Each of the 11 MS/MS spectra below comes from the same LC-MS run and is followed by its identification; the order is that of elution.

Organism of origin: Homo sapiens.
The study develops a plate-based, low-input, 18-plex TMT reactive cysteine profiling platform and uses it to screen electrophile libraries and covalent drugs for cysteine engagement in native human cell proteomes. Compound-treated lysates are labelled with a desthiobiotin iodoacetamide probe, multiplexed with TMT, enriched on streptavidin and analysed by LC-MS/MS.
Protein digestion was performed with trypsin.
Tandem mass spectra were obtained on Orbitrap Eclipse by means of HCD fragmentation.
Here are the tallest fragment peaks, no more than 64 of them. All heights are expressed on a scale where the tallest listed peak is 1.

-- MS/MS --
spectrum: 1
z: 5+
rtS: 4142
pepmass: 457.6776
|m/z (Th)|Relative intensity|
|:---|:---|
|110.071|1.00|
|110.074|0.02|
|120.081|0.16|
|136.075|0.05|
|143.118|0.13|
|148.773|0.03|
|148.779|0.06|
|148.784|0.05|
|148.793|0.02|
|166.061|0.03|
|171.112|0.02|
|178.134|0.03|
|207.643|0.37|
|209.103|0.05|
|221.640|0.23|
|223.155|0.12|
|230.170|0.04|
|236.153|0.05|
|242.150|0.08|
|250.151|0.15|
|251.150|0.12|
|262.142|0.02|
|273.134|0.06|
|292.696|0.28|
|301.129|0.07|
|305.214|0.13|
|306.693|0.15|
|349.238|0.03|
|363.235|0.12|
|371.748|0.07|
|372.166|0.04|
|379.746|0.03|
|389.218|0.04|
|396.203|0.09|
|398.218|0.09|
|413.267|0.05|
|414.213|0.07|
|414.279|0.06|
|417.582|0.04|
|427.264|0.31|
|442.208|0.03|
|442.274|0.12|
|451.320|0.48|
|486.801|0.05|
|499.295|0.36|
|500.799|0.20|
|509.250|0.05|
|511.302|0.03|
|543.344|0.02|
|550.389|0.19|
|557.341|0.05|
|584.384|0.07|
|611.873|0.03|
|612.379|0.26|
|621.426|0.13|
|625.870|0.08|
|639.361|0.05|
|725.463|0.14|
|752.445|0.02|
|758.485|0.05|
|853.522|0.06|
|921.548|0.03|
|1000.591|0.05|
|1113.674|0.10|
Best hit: (+304.21)-HGILQFLHIYHAVK(+304.21)
Assignment confidence: firm, 99%
Peak identities: 110.071: imm. H, 120.081: imm. F, 136.075: imm. Y, 143.118: internal GI-CO, 171.112: internal GI, 209.103: internal HA, 221.640: b1++, 223.155: internal LH-CO, 242.150: internal LQ, 250.151: b2++, 251.150: internal LH, 273.134: internal YH-CO, 301.129: internal YH, 305.214: whole tag, 306.693: b3++, 363.235: b4++, 372.166: internal YHA, 379.746: y4++, 389.218: internal LQF, 398.218: internal FLH, 414.213: internal HIY, 414.279: a1+, 417.582: b8+++, 427.264: b5++, 442.274: b1+, 451.320: y1+, 499.295: b2+, 500.799: b6++, 511.302: internal FLHI, 550.389: y2+, 557.341: b7++, 584.384: a3+, 612.379: b3+, 621.426: y3+, 625.870: b8++, 725.463: b4+, 758.485: y4+, 853.522: b5+, 921.548: y5+, 1000.591: b6+, 1113.674: b7+

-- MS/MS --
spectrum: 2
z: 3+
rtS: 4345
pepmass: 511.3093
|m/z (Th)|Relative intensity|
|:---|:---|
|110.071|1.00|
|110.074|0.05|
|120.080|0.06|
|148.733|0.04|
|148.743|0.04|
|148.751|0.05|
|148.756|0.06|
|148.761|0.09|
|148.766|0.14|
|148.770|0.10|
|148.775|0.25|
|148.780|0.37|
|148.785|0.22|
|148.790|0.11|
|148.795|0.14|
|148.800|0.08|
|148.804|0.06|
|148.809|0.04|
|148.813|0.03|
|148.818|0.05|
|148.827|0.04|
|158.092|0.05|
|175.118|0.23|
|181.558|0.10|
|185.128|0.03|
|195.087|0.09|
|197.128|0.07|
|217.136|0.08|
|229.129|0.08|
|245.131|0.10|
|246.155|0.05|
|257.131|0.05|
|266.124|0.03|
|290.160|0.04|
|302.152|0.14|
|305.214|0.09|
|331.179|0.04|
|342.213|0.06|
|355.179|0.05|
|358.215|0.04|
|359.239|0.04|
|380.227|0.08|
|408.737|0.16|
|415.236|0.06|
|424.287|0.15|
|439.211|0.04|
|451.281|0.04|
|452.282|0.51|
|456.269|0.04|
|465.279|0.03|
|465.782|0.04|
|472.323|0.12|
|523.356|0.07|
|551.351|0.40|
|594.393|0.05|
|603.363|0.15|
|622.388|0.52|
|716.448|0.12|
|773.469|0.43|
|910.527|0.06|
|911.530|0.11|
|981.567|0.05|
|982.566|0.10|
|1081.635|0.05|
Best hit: (+304.21)-FVAHGLMILAR
Assignment confidence: firm, 99%
Peak identities: 110.071: imm. H, 120.080: imm. F, 158.092: y1-NH3+, 175.118: y1+, 185.128: internal LA, 195.087: internal HG, 217.136: internal LM-CO, 229.129: y2-NH3+, 245.131: internal LM, 246.155: y2+, 266.124: internal AHG, 302.152: internal GLM, 305.214: whole tag, 342.213: y3-NH3+, 358.215: internal LMI, 359.239: y3+, 380.227: b4++, 408.737: b5++, 415.236: internal GLMI, 424.287: a1+, 439.211: internal HGLM, 452.282: b1+, 456.269: b6-H2O++, 465.279: b6++, 465.782: b6++ 13C, 472.323: y4+, 523.356: a2+, 551.351: b2+, 594.393: a3+, 603.363: y5+, 622.388: b3+, 716.448: y6+, 773.469: y7+, 910.527: y8+, 981.567: y9+

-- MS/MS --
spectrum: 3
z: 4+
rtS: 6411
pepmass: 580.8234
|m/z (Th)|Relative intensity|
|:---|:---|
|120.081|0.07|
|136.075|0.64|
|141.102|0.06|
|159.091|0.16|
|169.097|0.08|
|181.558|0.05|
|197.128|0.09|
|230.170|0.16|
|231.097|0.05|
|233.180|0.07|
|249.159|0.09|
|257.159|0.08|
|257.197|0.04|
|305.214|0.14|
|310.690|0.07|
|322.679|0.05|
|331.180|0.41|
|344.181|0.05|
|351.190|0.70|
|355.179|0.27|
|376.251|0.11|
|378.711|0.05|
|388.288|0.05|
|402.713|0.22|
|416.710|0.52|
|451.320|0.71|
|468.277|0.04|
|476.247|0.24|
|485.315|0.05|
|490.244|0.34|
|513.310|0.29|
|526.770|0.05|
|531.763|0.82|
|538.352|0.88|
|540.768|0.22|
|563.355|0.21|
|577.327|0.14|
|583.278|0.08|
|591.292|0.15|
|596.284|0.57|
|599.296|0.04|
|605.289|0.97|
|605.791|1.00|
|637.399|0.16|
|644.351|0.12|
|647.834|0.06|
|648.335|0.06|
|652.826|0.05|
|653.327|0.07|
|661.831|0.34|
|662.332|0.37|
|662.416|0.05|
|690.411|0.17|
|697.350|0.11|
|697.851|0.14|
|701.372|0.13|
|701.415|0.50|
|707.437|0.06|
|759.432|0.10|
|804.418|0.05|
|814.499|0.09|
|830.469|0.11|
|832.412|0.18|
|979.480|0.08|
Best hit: (+304.21)-AHMGMFTELAILYSK(+304.21)
Assignment confidence: firm, 99%
Peak identities: 120.081: imm. F, 136.075: imm. Y, 231.097: internal TE, 257.159: b2++, 305.214: whole tag, 322.679: b3++, 344.181: internal TEL, 351.190: b4++, 376.251: b1+, 416.710: b5++, 451.320: y1+, 485.315: a2+, 490.244: b6++, 513.310: b2+, 531.763: b7-H2O++, 538.352: y2+, 540.768: b7++, 596.284: b8-H2O++, 605.289: b8++, 605.791: b8++ 13C, 644.351: b3+, 652.826: b9-H2O++, 653.327: b9-H2O++ 13C, 661.831: b9++, 662.332: b9++ 13C, 697.350: b10++, 697.851: b10++ 13C, 701.372: b4+, 701.415: y3+, 804.418: a5+, 814.499: y4+, 832.412: b5+, 979.480: b6+

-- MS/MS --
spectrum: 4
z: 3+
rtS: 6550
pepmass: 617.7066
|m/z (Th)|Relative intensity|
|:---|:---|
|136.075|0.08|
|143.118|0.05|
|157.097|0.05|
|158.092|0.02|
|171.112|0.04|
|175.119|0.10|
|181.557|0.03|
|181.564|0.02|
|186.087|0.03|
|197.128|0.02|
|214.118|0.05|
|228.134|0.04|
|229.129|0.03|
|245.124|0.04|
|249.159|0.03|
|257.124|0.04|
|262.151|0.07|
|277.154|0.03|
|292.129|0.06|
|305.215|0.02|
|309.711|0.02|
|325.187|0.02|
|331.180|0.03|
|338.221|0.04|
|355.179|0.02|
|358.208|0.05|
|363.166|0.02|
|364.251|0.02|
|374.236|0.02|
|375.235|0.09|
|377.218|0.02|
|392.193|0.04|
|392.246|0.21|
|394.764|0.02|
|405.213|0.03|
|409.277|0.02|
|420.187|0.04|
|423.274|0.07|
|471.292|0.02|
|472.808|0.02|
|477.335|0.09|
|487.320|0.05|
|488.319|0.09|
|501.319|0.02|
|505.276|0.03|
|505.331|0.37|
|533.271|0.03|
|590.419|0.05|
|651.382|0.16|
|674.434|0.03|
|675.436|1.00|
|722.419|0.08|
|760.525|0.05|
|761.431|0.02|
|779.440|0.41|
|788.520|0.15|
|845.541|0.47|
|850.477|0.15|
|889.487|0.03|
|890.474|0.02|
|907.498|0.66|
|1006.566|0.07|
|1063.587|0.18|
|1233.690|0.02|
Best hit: (+304.21)-SIIGIGVGAGAYILSR
Assignment confidence: firm, 99%
Peak identities: 136.075: imm. Y, 143.118: internal IG-CO, 157.097: internal GV, 158.092: y1-NH3+, 171.112: internal IG, 175.119: y1+, 186.087: internal GAG, 214.118: internal GVG, 228.134: internal GIG, 245.124: y2-NH3+, 249.159: internal YI-CO, 257.124: internal GAGA, 262.151: y2+, 277.154: internal YI, 292.129: internal GAY, 305.215: whole tag, 358.208: y3-NH3+, 363.166: internal AGAY, 364.251: a1+, 375.235: y3+, 392.246: b1+, 405.213: internal GAYI, 471.292: y4-NH3+, 477.335: a2+, 487.320: b2-H2O+, 488.319: y4+, 505.331: b2+, 590.419: a3+, 651.382: y5+, 675.436: b4+, 722.419: y6+, 760.525: a5+, 761.431: y7-H2O+, 779.440: y7+, 788.520: b5+, 845.541: b6+, 850.477: y8+, 889.487: y9-H2O+, 890.474: y9-NH3+, 907.498: y9+, 1006.566: y10+, 1063.587: y11+, 1233.690: y13+

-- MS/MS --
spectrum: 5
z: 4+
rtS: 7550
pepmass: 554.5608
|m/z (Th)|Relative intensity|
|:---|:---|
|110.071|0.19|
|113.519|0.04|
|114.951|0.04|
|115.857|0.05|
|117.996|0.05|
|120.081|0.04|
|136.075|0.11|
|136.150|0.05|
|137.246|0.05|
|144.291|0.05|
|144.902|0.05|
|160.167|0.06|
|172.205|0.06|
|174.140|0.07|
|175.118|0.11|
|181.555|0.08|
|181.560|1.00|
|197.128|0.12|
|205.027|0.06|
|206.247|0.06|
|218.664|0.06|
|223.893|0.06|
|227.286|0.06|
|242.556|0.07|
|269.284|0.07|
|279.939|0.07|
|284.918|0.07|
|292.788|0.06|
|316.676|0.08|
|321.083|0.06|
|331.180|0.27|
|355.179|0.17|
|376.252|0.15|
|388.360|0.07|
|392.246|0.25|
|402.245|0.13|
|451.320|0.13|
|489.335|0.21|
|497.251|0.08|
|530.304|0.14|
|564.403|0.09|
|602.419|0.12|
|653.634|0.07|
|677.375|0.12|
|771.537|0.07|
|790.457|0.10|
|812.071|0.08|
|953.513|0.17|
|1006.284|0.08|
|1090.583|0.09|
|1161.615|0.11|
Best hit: (+304.21)-SYVSSLLAHYLFQGGLR
Assignment confidence: firm, 99%
Peak identities: 110.071: imm. H, 120.081: imm. F, 136.075: imm. Y, 175.118: y1+, 392.246: b1+, 402.245: y4+, 530.304: y5+, 677.375: y6+, 790.457: y7+, 953.513: y8+, 1090.583: y9+, 1161.615: y10+

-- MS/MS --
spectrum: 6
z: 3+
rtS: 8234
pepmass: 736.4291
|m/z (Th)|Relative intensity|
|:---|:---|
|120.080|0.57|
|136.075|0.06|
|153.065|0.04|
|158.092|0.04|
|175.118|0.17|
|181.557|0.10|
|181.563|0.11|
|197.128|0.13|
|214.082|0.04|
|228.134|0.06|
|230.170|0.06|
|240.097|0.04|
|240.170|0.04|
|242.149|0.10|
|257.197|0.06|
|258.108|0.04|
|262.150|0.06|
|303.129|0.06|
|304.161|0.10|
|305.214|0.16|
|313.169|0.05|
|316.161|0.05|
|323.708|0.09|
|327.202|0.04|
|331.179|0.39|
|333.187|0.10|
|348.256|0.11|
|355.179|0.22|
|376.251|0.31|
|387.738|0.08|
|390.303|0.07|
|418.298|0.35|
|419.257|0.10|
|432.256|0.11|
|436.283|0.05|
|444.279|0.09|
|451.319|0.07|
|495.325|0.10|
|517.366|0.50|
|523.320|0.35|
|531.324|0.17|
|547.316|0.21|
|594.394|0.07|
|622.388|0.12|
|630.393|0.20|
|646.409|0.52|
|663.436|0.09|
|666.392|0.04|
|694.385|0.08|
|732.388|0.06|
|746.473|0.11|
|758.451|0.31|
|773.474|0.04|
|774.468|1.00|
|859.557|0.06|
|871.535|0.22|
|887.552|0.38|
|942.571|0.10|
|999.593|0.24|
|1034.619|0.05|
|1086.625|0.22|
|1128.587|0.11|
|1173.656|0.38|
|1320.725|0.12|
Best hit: (+304.21)-LVEQLFSSGAIQVVVASR
Assignment confidence: firm, 99%
Peak identities: 120.080: imm. F, 158.092: y1-NH3+, 175.118: y1+, 228.134: internal QV, 240.097: internal EQ-H2O, 242.149: internal QL, 258.108: internal EQ, 262.150: y2+, 303.129: internal SSGA, 305.214: whole tag, 316.161: y3-NH3+, 327.202: internal QVV, 333.187: y3+, 390.303: a1+, 418.298: b1+, 432.256: y4+, 517.366: b2+, 531.324: y5+, 630.393: y6+, 646.409: b3+, 746.473: a4+, 758.451: y7+, 774.468: b4+, 859.557: a5+, 871.535: y8+, 887.552: b5+, 942.571: y9+, 999.593: y10+, 1034.619: b6+, 1086.625: y11+, 1173.656: y12+, 1320.725: y13+

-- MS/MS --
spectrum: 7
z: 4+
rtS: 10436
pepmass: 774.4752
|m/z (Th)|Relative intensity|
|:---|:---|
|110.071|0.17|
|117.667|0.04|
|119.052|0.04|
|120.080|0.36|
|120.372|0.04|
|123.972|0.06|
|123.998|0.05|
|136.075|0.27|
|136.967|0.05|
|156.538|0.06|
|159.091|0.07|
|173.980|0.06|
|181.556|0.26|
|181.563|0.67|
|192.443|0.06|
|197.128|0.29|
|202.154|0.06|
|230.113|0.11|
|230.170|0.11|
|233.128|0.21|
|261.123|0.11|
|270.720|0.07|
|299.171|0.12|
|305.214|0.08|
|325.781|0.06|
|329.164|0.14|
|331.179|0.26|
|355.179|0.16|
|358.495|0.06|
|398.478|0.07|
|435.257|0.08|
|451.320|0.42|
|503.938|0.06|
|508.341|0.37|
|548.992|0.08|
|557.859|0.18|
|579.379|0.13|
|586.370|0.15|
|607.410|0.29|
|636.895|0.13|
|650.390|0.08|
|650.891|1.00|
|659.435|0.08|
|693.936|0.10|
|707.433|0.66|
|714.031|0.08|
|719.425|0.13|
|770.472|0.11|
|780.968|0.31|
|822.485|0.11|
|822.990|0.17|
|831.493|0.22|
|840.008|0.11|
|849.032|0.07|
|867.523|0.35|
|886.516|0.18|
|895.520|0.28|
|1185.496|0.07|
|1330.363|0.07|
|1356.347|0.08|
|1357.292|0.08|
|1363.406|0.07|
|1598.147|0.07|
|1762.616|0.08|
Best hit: (+304.21)-K(+304.21)TYIGEIFTQILVLPYVGK(+304.21)
Assignment confidence: firm, 99%
Peak identities: 120.080: imm. F, 136.075: imm. Y, 230.113: internal TQ, 233.128: internal PY-CO, 261.123: internal PY, 305.214: whole tag, 451.320: y1+, 508.341: y2+, 557.859: b4++, 586.370: b5++, 607.410: y3+, 650.891: b6++, 707.433: b7++, 770.472: y4+, 780.968: b8++, 822.485: b9-H2O++, 822.990: b9-H2O++ 13C, 831.493: b9++, 867.523: y5+, 886.516: b10-H2O++, 895.520: b10++

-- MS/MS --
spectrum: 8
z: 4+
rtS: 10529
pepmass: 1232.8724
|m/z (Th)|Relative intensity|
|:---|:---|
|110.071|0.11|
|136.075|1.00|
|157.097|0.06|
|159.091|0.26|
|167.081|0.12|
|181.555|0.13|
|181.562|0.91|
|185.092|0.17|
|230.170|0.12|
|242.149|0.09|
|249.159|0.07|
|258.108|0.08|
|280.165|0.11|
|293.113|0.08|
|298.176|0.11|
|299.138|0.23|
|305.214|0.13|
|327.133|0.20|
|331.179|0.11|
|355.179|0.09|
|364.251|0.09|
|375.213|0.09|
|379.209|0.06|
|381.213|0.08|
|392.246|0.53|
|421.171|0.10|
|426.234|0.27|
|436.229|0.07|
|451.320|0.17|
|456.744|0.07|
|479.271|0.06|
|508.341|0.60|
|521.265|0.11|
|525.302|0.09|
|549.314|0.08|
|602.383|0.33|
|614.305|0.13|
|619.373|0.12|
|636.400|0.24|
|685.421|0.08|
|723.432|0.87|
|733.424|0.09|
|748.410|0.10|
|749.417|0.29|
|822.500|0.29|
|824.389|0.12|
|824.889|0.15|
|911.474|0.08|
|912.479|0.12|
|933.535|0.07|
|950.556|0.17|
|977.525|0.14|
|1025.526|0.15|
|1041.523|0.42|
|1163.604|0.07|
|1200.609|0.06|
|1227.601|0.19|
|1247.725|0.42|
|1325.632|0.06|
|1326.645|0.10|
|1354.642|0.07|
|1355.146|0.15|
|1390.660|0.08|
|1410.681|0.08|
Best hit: (+304.21)-SPLM(+15.99)YEWYQEYYVGAAHGLAGIYYYLMQPSLQVSQGK(+304.21)
Assignment confidence: good, 90%
Peak identities: 110.071: imm. H, 136.075: imm. Y, 157.097: internal VG, 159.091: imm. W, 167.081: internal PS-H2O, 185.092: internal PS, 242.149: internal LQ, 258.108: internal QE, 280.165: internal PSL-H2O, 293.113: internal YE, 298.176: internal PSL, 299.138: internal YY-CO, 305.214: whole tag, 327.133: internal YY, 364.251: a1+, 379.209: internal AHGL, 392.246: b1+, 421.171: internal YQE, 426.234: internal QPSL, 451.320: y1+, 508.341: y2+, 525.302: internal PSLQV, 602.383: b3+, 619.373: y3-NH3+, 636.400: y3+, 685.421: b4-CH4SO+, 723.432: y4+, 749.417: b4+, 822.500: y5+, 912.479: b5+, 933.535: y6-NH3+, 950.556: y6+, 977.525: b6-CH4SO+, 1041.523: b6+, 1163.604: b7-CH4SO+, 1227.601: b7+, 1247.725: y9+, 1325.632: b20++, 1390.660: b8+, 1410.681: b22++

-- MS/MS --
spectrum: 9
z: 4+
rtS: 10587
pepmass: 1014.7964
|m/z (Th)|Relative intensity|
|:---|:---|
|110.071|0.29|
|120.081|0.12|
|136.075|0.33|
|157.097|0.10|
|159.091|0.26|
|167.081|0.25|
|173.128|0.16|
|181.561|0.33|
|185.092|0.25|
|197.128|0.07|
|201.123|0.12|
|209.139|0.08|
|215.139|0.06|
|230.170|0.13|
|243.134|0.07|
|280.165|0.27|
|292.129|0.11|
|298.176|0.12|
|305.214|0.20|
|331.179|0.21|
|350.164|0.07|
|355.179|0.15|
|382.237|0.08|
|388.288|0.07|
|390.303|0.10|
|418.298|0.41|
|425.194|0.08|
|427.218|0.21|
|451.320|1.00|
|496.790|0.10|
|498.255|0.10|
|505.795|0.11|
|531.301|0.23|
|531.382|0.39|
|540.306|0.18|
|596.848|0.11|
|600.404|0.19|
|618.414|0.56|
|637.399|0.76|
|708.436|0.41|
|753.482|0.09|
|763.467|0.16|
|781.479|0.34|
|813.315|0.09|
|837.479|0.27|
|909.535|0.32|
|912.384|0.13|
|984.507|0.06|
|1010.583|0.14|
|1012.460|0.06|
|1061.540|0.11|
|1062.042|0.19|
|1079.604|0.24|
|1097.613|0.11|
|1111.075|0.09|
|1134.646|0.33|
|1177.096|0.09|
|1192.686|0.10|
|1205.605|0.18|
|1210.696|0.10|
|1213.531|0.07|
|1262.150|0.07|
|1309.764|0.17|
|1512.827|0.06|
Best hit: (+304.21)-LLSYQTSLVSDGETWHVMGISSLLPSLEAWK(+304.21)
Assignment confidence: firm, 99%
Peak identities: 110.071: imm. H, 136.075: imm. Y, 157.097: internal PS-CO, 159.091: imm. W, 167.081: internal PS-H2O, 173.128: internal LS-CO, 185.092: internal PS, 201.123: internal LS, 215.139: internal LE-CO, 243.134: internal LE, 280.165: internal LPS-H2O, 292.129: internal YQ, 298.176: internal LPS, 305.214: whole tag, 390.303: a1+, 418.298: b1+, 425.194: internal TWH, 427.218: internal PSLE, 451.320: y1+, 498.255: internal PSLEA, 531.382: b2+, 600.404: b3-H2O+, 618.414: b3+, 637.399: y2+, 708.436: y3+, 753.482: a4+, 763.467: b4-H2O+, 781.479: b4+, 837.479: y4+, 909.535: b5+, 1010.583: b6+, 1061.540: b16++, 1062.042: b16++ 13C, 1079.604: b7-H2O+, 1097.613: b7+, 1111.075: b17++, 1134.646: y7+, 1192.686: b8-H2O+, 1210.696: b8+, 1309.764: b9+

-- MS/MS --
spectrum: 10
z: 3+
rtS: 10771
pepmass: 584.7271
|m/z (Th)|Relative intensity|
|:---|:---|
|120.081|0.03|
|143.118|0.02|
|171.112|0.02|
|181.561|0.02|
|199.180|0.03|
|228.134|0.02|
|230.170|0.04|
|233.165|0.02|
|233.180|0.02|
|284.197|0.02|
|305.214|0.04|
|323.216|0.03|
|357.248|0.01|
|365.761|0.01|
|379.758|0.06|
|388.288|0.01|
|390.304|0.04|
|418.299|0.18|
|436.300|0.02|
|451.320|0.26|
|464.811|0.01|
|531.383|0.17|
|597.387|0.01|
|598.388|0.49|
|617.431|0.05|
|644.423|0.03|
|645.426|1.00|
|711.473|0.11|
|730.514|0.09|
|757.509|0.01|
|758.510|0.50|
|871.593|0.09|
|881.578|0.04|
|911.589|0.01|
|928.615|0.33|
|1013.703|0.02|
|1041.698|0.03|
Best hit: (+304.21)-LLNILGLIFK(+304.21)
Assignment confidence: firm, 99%
Peak identities: 120.081: imm. F, 143.118: internal LG-CO, 171.112: internal LG, 228.134: internal LN, 284.197: internal ILG, 305.214: whole tag, 390.304: a1+, 418.299: b1+, 451.320: y1+, 531.383: b2+, 598.388: y2+, 617.431: a3+, 645.426: b3+, 711.473: y3+, 730.514: a4+, 758.510: b4+, 871.593: b5+, 881.578: y5+, 911.589: b6-NH3+, 928.615: b6+, 1013.703: a7+, 1041.698: b7+

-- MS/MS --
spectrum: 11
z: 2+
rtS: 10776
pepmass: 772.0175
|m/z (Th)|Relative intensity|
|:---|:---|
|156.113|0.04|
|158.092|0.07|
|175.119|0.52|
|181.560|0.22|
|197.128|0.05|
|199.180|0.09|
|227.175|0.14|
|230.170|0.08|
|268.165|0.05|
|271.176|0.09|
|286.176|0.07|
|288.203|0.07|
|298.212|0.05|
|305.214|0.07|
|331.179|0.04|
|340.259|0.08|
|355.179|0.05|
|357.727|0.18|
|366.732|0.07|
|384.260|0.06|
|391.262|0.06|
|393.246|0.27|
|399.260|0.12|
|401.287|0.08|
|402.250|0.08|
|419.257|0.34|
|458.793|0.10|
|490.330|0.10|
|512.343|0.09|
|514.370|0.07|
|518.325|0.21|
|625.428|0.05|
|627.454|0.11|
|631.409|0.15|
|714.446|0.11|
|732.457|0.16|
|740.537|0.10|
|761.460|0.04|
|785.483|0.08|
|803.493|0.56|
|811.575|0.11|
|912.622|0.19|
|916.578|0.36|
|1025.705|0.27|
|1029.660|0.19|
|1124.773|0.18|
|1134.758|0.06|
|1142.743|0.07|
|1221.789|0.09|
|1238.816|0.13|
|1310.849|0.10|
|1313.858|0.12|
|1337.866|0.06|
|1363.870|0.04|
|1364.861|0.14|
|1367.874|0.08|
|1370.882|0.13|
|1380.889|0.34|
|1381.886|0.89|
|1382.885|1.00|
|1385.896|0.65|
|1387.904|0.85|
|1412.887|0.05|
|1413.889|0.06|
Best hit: (+304.21)-NVLTAILLLLR
Assignment confidence: firm, 99%
Peak identities: 158.092: y1-NH3+, 175.119: y1+, 268.165: internal LTA-H2O, 271.176: y2-NH3+, 286.176: internal LTA, 288.203: y2+, 298.212: internal AIL, 305.214: whole tag, 340.259: internal ILL, 384.260: y3-NH3+, 391.262: a1+, 399.260: internal LTAI, 401.287: y3+, 419.257: b1+, 490.330: a2+, 514.370: y4+, 518.325: b2+, 627.454: y5+, 631.409: b3+, 714.446: b4-H2O+, 732.457: b4+, 740.537: y6+, 785.483: b5-H2O+, 803.493: b5+, 811.575: y7+, 912.622: y8+, 916.578: b6+, 1025.705: y9+, 1029.660: b7+, 1124.773: y10+, 1142.743: b8+